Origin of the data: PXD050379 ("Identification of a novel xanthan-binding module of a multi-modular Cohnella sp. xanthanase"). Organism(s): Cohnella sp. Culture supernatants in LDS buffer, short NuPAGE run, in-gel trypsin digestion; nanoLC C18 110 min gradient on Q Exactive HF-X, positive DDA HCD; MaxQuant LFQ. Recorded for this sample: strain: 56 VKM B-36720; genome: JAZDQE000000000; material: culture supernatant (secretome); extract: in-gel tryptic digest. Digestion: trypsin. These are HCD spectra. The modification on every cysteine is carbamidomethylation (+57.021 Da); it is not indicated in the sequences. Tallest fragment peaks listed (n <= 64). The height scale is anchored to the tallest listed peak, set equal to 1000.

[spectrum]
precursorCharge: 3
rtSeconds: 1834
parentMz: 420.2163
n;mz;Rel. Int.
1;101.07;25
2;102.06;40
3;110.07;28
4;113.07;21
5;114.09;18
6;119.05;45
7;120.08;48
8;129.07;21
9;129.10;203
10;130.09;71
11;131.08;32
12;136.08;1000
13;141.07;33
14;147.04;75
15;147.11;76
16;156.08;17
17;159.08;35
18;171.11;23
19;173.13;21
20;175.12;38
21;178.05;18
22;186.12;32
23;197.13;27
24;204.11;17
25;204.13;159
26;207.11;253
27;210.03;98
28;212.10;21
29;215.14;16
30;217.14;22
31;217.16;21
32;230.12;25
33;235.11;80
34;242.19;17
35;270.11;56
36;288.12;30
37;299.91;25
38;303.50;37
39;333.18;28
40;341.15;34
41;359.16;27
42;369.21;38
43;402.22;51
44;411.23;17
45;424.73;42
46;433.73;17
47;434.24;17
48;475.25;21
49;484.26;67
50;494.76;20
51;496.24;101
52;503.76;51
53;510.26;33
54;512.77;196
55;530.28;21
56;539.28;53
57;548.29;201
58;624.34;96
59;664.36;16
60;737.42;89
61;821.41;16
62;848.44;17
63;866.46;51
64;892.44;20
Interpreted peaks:
y1	147.11
y2	204.13
y3	333.18
y4	496.24
y5	624.34
y6	737.42
y6^2+	369.21
y7	866.46
y7^2+	433.73
y8^2+	484.26
y9^2+	512.77
y10^2+	548.29
b2	235.11
y1-H2O	129.10
y1-NH3	130.09
y2-H2O	186.12
y7-H2O^2+	424.73
y8-H2O^2+	475.25
y9-H2O^2+	503.76
y10-H2O^2+	539.28
a2	207.11
int AG-CO	101.07
int AG	129.07
int GT-CO	131.08
int GT-H2O	141.07
int GT	159.08
int AGT-H2O	212.10
int AGT	230.12
int IK	242.19
int GTE-H2O	270.11
int GTE	288.12
int AGTE	359.16
Imm-E	102.06
Imm-Y	136.08
Assignment: YAGTEIKYEGK
P(correct): 0.99
Theoretical neutral mass: 1257.6241 Da | Matched intensity: 79% | Backbone bonds with an ion: 10 of 10 | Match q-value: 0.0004